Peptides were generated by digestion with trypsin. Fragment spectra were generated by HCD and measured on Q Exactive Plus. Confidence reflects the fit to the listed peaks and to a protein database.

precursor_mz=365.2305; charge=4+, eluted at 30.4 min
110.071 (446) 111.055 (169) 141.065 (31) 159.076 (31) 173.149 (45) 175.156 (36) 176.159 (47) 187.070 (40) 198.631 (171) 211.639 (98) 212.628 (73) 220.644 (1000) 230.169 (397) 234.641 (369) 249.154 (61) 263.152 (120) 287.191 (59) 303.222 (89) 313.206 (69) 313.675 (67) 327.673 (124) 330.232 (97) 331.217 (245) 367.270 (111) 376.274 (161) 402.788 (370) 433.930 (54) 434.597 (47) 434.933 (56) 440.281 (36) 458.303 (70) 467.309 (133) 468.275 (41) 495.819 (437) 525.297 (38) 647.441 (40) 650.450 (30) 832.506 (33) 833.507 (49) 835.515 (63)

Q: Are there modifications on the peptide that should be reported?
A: Yes. On the peptide: a TMT 6/10/11-plex tag on the N-terminus, a TMT 6/10/11-plex tag on K6 and a TMT 6/10/11-plex tag on K7.

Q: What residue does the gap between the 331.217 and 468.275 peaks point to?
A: The residue mass of histidine (H) is 137.059, which matches the gap of 137.058.

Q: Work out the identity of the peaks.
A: y1 +K[TMT6plex] (376.27), y2^2+ +K[TMT6plex] (367.27), y3^2+ +A (402.79), y4^2+ +E (467.31), y5^2+ +G (495.82), b1 +[TMT6plex]-T (331.22), b2 +H (468.28), b2^2+ (234.64), b3 +G (525.30), b3^2+ (263.15), b4^2+ +E (327.67), y4-H2O^2+ (458.30), a1 (303.22), a2 (440.28), internal GE-CO (159.08), internal GE (187.07), imm. H (110.07), tag ion (230.17)

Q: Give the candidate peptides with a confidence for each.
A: [TMT6plex]-THGEAK[TMT6plex]K[TMT6plex] 0.99

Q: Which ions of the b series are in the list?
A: b1, b2, b3 and b4.

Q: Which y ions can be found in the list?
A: y1, y2, y3, y4 and y5.

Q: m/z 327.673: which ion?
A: The ion b4^2+ accounts for m/z 327.673: the first 4 residues (THGE), charge 2+.